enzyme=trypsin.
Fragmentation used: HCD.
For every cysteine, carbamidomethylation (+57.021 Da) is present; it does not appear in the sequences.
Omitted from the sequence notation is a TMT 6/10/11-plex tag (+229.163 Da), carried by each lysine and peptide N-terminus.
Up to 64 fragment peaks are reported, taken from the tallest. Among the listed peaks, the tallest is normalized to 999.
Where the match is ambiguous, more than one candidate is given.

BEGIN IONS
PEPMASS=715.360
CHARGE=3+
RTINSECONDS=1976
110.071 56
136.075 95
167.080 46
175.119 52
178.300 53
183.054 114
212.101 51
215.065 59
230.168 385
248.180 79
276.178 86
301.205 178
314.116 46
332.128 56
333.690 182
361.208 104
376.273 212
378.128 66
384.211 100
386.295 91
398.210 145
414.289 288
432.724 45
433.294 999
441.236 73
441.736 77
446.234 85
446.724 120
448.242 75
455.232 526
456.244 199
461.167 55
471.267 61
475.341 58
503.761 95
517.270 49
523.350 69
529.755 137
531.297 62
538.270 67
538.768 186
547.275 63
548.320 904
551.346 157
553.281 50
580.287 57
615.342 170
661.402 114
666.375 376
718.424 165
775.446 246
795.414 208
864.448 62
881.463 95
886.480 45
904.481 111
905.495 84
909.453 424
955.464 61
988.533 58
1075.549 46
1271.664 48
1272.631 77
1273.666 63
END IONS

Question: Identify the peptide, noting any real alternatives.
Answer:
  AIHDENPSM(+15.99)EGGIN(+0.98)GK - 0.99

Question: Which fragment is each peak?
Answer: y_2 (433.294) | y_3 (548.320) | b_6(2+) (455.232) | b_6 (909.453) | cleaved tag (230.168) | b_4 (666.375) | b_2 (414.289) | y_6 (775.446) | y_1 (376.273) | b_5 (795.414) | b_4(2+) (333.690) | b_1 (301.205) | y_5 (718.424) | b_3 (551.346) | b_5(2+) (398.210) | b_6-17(2+) (446.724) | y_4 (661.402) | y_7 (904.481) | a_6 (881.463) | b_7(2+) (503.761) | a_2 (386.295) | b_3(2+) (276.178) | a_3 (523.350) | b_8-18(2+) (538.270) | b_8(2+) (547.275) | y_3-17 (531.297) | imm(H) (110.071) | int PSM(+15.99)E (461.167) | int NP (212.101) | y_7-18 (886.480)